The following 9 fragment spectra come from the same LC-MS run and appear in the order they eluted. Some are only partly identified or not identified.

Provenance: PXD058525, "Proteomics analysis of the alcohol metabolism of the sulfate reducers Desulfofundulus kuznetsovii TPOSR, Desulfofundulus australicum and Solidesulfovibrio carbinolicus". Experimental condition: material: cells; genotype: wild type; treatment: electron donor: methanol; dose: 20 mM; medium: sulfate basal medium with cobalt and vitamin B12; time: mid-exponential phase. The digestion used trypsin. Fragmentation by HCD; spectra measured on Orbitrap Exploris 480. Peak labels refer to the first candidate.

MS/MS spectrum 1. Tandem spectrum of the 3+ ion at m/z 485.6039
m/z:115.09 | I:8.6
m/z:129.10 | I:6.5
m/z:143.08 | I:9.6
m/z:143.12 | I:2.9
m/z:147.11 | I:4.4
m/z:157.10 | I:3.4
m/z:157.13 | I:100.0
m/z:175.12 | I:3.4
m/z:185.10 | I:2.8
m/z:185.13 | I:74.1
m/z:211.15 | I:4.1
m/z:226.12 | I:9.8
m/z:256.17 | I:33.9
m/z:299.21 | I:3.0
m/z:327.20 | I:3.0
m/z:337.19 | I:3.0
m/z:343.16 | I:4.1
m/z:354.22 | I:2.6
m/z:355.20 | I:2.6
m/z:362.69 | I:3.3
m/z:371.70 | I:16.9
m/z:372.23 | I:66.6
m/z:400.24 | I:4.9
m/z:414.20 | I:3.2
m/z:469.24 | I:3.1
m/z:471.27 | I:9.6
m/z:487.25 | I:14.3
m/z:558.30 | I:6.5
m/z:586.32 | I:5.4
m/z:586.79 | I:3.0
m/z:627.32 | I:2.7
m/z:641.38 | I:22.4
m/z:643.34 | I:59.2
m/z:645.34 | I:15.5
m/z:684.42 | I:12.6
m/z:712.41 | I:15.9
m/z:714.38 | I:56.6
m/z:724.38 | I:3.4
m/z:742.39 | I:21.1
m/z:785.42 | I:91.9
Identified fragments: 175.12: y1, 362.69: y7-H2O^2+, 371.70: y7^2+, 400.24: b4, 471.27: b5, 558.30: y5, 627.32: y6-H2O, 641.38: b7, 645.34: y6, 684.42: a8, 712.41: b8, 724.38: y7-H2O, 742.39: y7
Top candidate: RGSVALGAPSGTPQR at M+1
Estimated probability: 0.99
Elemental formula: C60H104N22O20
Bonds covered: 7 of 14
Neutral mass: 1453.790 Da (M+1 peak)

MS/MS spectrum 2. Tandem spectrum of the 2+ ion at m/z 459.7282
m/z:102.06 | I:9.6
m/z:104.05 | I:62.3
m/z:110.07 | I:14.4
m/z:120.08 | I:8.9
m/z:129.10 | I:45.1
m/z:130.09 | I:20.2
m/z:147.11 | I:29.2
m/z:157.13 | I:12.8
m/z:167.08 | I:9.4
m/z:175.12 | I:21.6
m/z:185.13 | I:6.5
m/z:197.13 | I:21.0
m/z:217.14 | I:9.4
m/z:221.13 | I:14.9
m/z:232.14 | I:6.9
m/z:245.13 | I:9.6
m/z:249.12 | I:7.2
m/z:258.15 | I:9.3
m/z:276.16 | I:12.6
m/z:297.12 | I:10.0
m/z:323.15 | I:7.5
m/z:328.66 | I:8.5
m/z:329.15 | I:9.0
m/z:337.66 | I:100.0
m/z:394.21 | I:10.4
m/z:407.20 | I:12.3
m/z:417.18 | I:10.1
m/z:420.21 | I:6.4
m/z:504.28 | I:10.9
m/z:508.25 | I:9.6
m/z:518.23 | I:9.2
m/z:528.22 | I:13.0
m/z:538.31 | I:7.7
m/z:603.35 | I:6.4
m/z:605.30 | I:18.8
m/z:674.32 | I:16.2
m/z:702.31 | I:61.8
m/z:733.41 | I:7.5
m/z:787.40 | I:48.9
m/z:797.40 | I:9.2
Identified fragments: 102.06: imm. E, 104.05: imm. M, 129.10: y1-H2O, 130.09: y1-NH3, 147.11: y1, 167.08: internal-S[Dehydrated]P, 217.14: a2, 245.13: b2, 258.15: y2-H2O, 276.16: y2, 328.66: y6-H2O^2+, 329.15: y6-NH3^2+, 337.66: y6^2+, 394.21: y7^2+, 407.20: y3, 508.25: y4, 605.30: y5, 674.32: y6, 787.40: y7
Top candidate: MLS[Dehydrated]PTMEK
Estimated probability: 0.90
Elemental formula: C39H67N9O12S2
Precursor mass error: +7.4 ppm
Bonds covered: 7 of 7
Neutral mass: 917.442 Da

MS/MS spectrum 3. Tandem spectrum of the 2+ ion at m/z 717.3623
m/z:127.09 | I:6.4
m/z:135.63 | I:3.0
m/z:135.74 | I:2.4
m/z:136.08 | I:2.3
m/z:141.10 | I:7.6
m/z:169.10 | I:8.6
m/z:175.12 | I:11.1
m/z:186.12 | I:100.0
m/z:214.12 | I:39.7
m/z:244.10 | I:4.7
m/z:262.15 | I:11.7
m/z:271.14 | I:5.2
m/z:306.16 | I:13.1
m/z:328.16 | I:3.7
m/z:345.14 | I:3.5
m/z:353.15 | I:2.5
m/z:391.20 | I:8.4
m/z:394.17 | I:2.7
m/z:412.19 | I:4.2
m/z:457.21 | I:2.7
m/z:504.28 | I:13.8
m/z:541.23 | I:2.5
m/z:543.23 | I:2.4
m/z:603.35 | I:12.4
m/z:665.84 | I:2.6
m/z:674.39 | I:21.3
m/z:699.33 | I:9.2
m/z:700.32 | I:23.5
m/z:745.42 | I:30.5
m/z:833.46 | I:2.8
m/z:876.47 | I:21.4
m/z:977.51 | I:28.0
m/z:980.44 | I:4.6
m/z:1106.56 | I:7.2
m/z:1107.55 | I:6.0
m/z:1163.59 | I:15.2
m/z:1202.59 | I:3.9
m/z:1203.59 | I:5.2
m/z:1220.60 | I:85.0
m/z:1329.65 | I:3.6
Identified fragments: 175.12: y1, 186.12: a2, 214.12: b2, 244.10: internal-GGE, 262.15: y2, 271.14: b3, 328.16: b4, 345.14: internal-GGET, 391.20: y3, 457.21: b5, 504.28: y4, 541.23: b6-NH3, 603.35: y5, 674.39: y6, 745.42: y7, 876.47: y8, 977.51: y9, 1106.56: y10, 1163.59: y11, 1202.59: y12-H2O, 1203.59: y12-H2O 13C, 1220.60: y12
Top candidate: NVGGETMAAVIESR
Estimated probability: 0.99
Elemental formula: C58H100N18O22S
Precursor mass error: +8.4 ppm
Bonds covered: 12 of 13
Neutral mass: 1432.710 Da

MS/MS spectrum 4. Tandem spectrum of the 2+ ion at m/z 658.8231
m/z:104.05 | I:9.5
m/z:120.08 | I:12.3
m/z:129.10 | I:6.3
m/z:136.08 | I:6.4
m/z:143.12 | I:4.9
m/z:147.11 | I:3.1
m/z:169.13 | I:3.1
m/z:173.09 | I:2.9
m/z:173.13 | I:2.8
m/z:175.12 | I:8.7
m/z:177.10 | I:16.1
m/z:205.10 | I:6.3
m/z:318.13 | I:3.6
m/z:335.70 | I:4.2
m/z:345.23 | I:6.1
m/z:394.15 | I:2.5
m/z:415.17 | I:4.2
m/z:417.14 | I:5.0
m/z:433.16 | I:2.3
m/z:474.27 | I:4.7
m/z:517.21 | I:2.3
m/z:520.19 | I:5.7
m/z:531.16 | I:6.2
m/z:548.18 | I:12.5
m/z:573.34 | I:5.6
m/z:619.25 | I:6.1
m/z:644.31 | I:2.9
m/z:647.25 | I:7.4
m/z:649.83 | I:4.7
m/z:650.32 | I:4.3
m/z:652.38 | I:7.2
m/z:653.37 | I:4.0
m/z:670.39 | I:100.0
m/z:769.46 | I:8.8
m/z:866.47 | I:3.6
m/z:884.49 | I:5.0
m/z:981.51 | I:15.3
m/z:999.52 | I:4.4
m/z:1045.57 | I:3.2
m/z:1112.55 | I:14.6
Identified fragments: 104.05: imm. M, 120.08: imm. F, 175.12: y1, 177.10: a2, 205.10: b2, 318.13: b3-H2O, 335.70: y6^2+, 345.23: y3, 433.16: b4, 474.27: y4, 520.19: a5, 548.18: b5, 573.34: y5, 647.25: b6, 652.38: y6-H2O, 653.37: y6-NH3, 670.39: y6, 769.46: y7, 866.47: y8-H2O, 884.49: y8, 981.51: y9, 1112.55: y10
Top candidate: GFMD[Dehydrated]DVPVEAVR
Estimated probability: 0.85
Elemental formula: C58H89N15O18S
Precursor mass error: +6.5 ppm
Bonds covered: 9 of 11
Neutral mass: 1315.632 Da

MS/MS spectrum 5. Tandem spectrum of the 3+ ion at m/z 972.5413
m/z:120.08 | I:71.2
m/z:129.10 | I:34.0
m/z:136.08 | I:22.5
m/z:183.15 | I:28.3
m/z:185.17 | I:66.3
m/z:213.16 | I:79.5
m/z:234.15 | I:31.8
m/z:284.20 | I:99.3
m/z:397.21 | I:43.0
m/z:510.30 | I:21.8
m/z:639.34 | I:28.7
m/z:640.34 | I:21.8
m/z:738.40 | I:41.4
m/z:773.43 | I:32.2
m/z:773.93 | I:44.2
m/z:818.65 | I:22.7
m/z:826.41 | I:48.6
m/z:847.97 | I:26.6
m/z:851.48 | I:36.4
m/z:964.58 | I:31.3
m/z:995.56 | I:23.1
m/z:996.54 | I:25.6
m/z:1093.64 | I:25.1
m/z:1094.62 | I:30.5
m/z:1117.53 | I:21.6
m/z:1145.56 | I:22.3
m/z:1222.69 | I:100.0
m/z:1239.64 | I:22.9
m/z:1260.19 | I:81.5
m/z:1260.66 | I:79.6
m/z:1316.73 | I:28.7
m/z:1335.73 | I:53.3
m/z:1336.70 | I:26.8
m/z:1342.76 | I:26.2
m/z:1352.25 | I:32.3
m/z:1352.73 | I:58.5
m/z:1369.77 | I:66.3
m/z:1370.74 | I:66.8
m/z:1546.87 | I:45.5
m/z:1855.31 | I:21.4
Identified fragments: 120.08: imm. F, 129.10: y1-H2O, 136.08: imm. Y, 185.17: a2, 213.16: b2, 234.15: y2, 284.20: b3, 397.21: y3, 510.30: y4, 639.34: y5, 738.40: y6, 773.93: y13^2+, 847.97: b15^2+, 851.48: y7, 964.58: y8, 995.56: b9, 1094.62: b10, 1222.69: b11, 1260.19: b22^2+, 1316.73: y22^2+, 1336.70: y11, 1352.25: y23^2+, 1352.73: b12-NH3, 1369.77: b12, 1546.87: y13
Top candidate: VIALPTREDVQFPIN[Deamidated]EQLIVELYSK
Estimated probability: 0.55
Other contenders: VIALPTREDVQFPINEQLIVELYSK at M+1 (prob. 0.25); VIALPTREDVQFPINEQ[Deamidated]LIVELYSK (prob. 0.10)
Neutral mass: 2914.602 Da

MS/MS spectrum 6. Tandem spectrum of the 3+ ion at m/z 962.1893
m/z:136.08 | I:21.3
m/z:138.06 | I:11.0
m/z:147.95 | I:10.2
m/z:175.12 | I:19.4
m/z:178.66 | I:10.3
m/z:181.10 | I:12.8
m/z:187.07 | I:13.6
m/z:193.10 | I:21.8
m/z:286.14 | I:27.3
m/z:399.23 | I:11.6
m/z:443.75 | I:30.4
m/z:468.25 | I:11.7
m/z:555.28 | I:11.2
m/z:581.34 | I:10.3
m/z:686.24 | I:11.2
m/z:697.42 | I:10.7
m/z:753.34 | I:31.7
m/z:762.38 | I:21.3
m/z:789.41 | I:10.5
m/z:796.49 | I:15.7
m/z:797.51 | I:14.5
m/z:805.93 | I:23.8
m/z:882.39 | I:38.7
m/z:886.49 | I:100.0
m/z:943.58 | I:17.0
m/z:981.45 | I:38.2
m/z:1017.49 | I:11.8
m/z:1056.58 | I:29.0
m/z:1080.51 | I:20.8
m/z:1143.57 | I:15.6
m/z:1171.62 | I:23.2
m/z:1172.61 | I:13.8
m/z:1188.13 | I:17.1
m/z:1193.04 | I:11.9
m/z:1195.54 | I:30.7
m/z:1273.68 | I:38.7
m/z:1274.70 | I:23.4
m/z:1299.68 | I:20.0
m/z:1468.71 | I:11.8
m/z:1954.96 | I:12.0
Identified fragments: 175.12: y1, 286.14: internal-DAV, 399.23: y4-NH3, 443.75: y8^2+, 555.28: internal-PTLQD, 697.42: b7, 796.49: b8, 805.93: y15^2+, 886.49: y8, 943.58: b9, 1056.58: y10, 1171.62: y11, 1273.68: b13, 1299.68: y12
Top candidate: KGLLDAVVFSGGEPTLQDGLPEMLAAVR at M+1
Estimated probability: 0.90
Elemental formula: C128H211N33O40S
Bonds covered: 9 of 27
Neutral mass: 2883.546 Da (M+1 peak)

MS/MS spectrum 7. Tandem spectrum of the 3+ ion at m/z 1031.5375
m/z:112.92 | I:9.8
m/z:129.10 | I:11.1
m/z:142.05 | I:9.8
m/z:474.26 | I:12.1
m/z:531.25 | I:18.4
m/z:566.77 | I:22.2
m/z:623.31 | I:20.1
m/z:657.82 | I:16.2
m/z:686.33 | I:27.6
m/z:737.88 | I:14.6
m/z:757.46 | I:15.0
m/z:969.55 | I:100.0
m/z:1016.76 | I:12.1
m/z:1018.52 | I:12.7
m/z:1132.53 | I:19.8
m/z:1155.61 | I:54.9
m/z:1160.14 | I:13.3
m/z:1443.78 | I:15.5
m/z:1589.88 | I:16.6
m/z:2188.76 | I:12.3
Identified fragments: 474.26: y4, 531.25: b10^2+, 566.77: b11^2+, 623.31: b12^2+, 657.82: b13-H2O^2+, 686.33: b14-H2O^2+, 757.46: y7, 969.55: y9, 1132.53: b11, 1155.61: y10
Top candidate: AGQTPKEYADAISGLFSSLWPDLGITPTR at M+1
Estimated probability: 0.90
Elemental formula: C140H215N35O44
Bonds covered: 7 of 28
Neutral mass: 3091.591 Da (M+1 peak)

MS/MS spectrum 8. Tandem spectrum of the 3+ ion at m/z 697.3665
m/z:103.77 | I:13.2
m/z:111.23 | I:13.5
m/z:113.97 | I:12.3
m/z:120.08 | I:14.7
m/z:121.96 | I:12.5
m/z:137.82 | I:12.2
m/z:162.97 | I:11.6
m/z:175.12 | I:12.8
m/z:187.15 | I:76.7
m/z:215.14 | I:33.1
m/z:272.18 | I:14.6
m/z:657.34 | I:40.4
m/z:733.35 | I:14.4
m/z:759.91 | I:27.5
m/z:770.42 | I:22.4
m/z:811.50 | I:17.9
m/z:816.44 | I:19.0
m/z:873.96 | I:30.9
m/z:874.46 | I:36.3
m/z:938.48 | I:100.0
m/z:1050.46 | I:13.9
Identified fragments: 175.12: y1, 187.15: a2, 215.14: b2, 657.34: y6, 759.91: y14^2+, 770.42: y7, 816.44: y15^2+, 873.96: y16^2+, 874.46: y16^2+ 13C, 938.48: y17^2+
Top candidate: TIEDLSQLVADILGPQAER and a sodium ion in place of a proton (+21.982 Da), position not fixed by the fragments
Estimated probability: 0.40
Neutral mass: 2089.078 Da

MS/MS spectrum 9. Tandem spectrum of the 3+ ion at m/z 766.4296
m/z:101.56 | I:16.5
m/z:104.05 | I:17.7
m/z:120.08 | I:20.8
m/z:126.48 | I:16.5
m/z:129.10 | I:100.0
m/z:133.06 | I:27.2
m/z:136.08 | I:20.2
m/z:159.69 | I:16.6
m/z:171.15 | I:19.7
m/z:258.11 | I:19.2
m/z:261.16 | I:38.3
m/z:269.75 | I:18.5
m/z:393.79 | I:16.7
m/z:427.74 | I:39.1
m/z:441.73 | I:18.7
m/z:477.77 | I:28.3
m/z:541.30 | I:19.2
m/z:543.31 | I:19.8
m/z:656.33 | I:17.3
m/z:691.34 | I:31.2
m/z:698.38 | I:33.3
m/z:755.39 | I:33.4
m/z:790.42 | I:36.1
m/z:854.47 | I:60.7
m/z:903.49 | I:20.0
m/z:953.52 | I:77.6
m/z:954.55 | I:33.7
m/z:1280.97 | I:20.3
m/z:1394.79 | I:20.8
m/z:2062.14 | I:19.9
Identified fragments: 133.06: y1, 171.15: a2, 261.16: y2, 427.74: b8^2+, 543.31: b5, 691.34: y5, 790.42: y6, 854.47: b8, 903.49: y7, 953.52: b9
Top candidate: VVKDTPVDVIAQEIVDW[Oxidation]LKN
Estimated probability: 0.40
Neutral mass: 2296.267 Da